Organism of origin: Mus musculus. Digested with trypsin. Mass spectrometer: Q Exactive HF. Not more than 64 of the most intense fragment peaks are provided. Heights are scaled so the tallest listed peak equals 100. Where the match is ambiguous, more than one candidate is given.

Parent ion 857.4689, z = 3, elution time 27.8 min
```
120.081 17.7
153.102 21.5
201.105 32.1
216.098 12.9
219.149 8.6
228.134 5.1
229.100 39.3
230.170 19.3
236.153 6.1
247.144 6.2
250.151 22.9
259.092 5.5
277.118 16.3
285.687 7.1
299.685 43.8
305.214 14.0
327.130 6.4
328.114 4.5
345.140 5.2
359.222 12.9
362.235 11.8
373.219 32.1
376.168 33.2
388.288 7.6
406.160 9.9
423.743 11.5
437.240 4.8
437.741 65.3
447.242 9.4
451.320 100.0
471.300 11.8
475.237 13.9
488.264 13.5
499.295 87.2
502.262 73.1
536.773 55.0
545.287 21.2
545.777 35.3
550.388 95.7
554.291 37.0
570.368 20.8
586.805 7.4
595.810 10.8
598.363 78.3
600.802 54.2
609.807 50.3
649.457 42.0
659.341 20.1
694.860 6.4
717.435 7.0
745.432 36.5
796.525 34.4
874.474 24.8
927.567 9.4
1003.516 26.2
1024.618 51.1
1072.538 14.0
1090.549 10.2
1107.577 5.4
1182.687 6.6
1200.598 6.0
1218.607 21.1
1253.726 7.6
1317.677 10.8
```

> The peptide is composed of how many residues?
It contains 18 residues.

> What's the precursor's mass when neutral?
A neutral mass of 2569.385 Da follows from (m/z − 1.00728) × 3.

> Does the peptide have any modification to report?
Yes, record a TMTpro tag on the N-terminus and a TMTpro tag on K18.

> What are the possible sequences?
(+304.21)-GHVFEESQVAGTPMFVVK(+304.21)
Confidence: very strong

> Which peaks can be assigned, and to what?
  451.320 y1
  550.388 y2
  649.457 y3
  796.525 y4
  927.567 y5
  1024.618 y6
  1182.687 y8
  1253.726 y9
  362.235 b1
  499.295 b2
  250.151 b2(2+)
  598.363 b3
  299.685 b3(2+)
  745.432 b4
  373.219 b4(2+)
  874.474 b5
  437.741 b5(2+)
  1003.516 b6
  502.262 b6(2+)
  1090.549 b7
  545.777 b7(2+)
  1218.607 b8
  609.807 b8(2+)
  1317.677 b9
  659.341 b9(2+)
  694.860 b10(2+)
  1072.538 b7-H2O
  536.773 b7-H2O(2+)
  1200.598 b8-H2O
  600.802 b8-H2O(2+)
  471.300 a2
  570.368 a3
  717.435 a4
  201.105 internal PM-CO
  216.098 internal SQ
  219.149 internal VF-CO
  228.134 internal QV
  229.100 internal PM
  247.144 internal VF
  259.092 internal EE
  277.118 internal FE
  327.130 internal ESQ-H2O
  345.140 internal ESQ
  376.168 internal PMF
  406.160 internal FEE
  475.237 internal PMFV
  120.081 F immonium
  305.214 cleaved tag

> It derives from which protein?
Elongation factor 2 (Eef2, P58252), residues 768 to 785.

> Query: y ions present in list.
y1, y2, y3, y4, y5, y6, y8 and y9.

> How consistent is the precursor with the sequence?
Theoretical m/z 857.4693; mass error -0.4 ppm.

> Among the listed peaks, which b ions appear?
b1, b2, b3, b4, b5, b6, b7, b8, b9 and b10.